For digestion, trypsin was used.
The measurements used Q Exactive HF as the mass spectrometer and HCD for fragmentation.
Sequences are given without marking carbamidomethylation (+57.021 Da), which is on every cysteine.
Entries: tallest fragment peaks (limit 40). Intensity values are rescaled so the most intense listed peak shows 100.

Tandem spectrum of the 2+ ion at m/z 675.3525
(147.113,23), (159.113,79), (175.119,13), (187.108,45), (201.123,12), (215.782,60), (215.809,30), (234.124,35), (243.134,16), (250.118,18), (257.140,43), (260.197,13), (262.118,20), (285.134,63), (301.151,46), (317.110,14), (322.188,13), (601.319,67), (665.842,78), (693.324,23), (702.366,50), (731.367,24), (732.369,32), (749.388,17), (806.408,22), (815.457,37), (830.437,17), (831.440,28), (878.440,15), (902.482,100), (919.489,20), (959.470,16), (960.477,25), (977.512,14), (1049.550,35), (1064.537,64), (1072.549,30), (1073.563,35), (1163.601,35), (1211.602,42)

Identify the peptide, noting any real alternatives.
SVNFSLTPN[Deamidated]EIK [0.90]

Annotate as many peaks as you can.
- 902.48: y8
- 159.11: a2
- 601.32: y5
- 702.37: y6
- 301.15: b3
- 187.11: b2
- 815.46: y7
- 1163.60: y10
- 1049.55: y9
- 234.12: internal NF-CO
- 731.37: b7-H2O
- 147.11: y1
- 262.12: internal NF
- 749.39: b7
- 243.13: internal EI
- 260.20: y2
- 201.12: internal SL

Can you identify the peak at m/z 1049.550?
Ion: y9. m/z: 1049.550. Corresponds to the last 9 residues (FSLTPNEIK), charge 1+.

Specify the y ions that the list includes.
y1, y2, y5, y6, y7, y8, y9 and y10.

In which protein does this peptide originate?
Microtubule associated protein 1B (MAP1B, A0A3Q1MTY6), residues 1270 to 1281.